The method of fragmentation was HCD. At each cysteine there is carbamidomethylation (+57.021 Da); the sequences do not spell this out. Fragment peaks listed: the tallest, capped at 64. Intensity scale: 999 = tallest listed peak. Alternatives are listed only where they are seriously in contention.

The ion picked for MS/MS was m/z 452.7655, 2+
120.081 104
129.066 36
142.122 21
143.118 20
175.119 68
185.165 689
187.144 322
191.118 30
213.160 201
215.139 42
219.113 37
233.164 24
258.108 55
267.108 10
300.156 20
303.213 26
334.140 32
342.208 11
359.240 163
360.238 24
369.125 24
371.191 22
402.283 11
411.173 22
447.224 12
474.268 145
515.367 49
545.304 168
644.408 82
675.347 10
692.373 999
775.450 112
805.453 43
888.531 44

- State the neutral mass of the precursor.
  Take the m/z, subtract 1.00728, multiply what remains by 2, and you get 903.516 Da.

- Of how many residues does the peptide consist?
  It contains 8 residues.

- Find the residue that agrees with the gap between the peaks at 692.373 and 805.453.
  The match is leucine or isoleucine (L/I): gap 113.080, residue mass 113.084.

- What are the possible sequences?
  VIFADLAR
Conf.: 0.99

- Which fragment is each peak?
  [(692.373, "y6"), (185.165, "a2"), (213.160, "b2"), (545.304, "y5"), (359.240, "y3"), (474.268, "y4"), (120.081, "imm(F)"), (175.119, "y1"), (805.453, "y7"), (219.113, "int. FA"), (334.140, "int. FAD"), (191.118, "int. FA-CO"), (371.191, "int. ADLA"), (300.156, "int. ADL"), (447.224, "int. IFAD"), (675.347, "y6-NH3")]

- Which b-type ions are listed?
  b2.